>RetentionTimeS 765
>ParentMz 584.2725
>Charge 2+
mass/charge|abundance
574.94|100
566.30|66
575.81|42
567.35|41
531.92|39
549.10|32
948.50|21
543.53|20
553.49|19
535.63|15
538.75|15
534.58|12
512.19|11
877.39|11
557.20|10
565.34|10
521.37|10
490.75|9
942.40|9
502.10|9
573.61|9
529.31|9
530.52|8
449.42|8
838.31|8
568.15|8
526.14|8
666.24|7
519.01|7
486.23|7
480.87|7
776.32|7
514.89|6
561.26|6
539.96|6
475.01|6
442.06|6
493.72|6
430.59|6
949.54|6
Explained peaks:
y7+: 502.10
b13++: 531.92
prec-H2O++: 574.94
b7+: 666.24
b10+: 877.39
y12+: 942.40
b11+: 948.50
b11+ 13C: 949.54
Top candidate: KPPGGNDGPGAGGS
Confidence: 0.90
Alternatives: none in contention
Chemical formula: C47H74N16O19
Explained intensity: 31%
Backbone bonds with an ion: 5 of 13
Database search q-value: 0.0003
Measured neutral mass: 1166.530 Da
Order taken from the database: K1-P2, P3-D7, G8-G10

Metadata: The digesting enzyme was trypsin. Frag. method: CID. MS2 resolution: low (0.5 m/z tolerance).